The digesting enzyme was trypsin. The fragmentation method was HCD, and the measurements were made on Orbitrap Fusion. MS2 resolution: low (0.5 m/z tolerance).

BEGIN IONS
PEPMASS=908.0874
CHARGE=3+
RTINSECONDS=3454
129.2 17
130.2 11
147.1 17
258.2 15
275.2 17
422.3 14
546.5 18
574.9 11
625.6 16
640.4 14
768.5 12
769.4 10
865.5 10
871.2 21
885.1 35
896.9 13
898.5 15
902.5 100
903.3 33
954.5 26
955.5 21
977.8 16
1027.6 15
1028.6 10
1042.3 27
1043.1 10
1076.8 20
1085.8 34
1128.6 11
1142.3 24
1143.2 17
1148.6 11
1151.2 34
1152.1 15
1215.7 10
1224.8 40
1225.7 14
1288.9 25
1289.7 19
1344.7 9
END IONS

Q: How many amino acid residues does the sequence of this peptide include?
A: 22 residues in total.

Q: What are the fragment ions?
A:
mz,ion
147.1,y1
275.2,y2
422.3,y3
640.4,y5
768.5,y6
954.5,y7
546.5,y8^2+
1148.6,y9
574.9,y9^2+
625.6,y10^2+
865.5,y21^3+
898.5,b7
1027.6,b8
1128.6,b9
1344.7,b11
885.1,b15^2+
1042.3,b17^2+
1085.8,b18^2+
1151.2,b19^2+
1224.8,b20^2+
1288.9,b21^2+
129.2,y1-H2O
258.2,y2-NH3
1076.8,b18-H2O^2+
1142.3,b19-H2O^2+
977.8,y16^2+ or b16^2+
1215.7,b10 or b20-H2O^2+
902.5,prec-H2O^3+
1028.6,b8 isotope

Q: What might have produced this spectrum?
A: ELQRELEETSEETGHWQSMFQK [confident, 99%]

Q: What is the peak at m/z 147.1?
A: That's y1 at m/z 147.1, in other words the last residue (K), charge 1+.